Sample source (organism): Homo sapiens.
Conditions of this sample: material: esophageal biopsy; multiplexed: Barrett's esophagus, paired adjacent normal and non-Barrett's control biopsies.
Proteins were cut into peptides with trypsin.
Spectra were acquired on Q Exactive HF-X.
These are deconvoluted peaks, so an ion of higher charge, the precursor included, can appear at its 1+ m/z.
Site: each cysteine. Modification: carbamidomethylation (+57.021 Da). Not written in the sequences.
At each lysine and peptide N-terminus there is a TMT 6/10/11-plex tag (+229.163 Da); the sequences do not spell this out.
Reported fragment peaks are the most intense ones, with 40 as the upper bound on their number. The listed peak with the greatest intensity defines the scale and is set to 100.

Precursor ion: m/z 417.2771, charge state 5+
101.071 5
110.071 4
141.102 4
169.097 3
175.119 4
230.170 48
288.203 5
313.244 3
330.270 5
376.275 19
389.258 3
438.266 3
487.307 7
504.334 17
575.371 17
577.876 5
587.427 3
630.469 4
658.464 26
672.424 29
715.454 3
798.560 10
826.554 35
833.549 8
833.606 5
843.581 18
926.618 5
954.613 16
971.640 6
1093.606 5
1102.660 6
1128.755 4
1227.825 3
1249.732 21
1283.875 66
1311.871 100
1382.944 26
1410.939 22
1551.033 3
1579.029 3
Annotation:
- immonium Q, 101.071
- internal-AP-CO, 141.102
- internal-AP, 169.097
- whole tag, 230.170
- y1, 376.275
- y2-NH3, 487.307
- y2, 504.334
- y3, 575.371
- b1, 587.427
- a2, 630.469
- b2, 658.464
- y4, 672.424
- a4, 798.560
- b4, 826.554
- a5, 926.618
- b5, 954.613
- y6, 1128.755
- a6, 1283.875
- b6, 1311.871
- a7, 1382.944
- b7, 1410.939
- a9, 1551.033
- b9, 1579.029
Rank 1: KAPAQKVPAQK, 0.99
Precursor error: -0.2 ppm
Bond coverage: 9 of 10
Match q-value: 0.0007
Taxon: Homo sapiens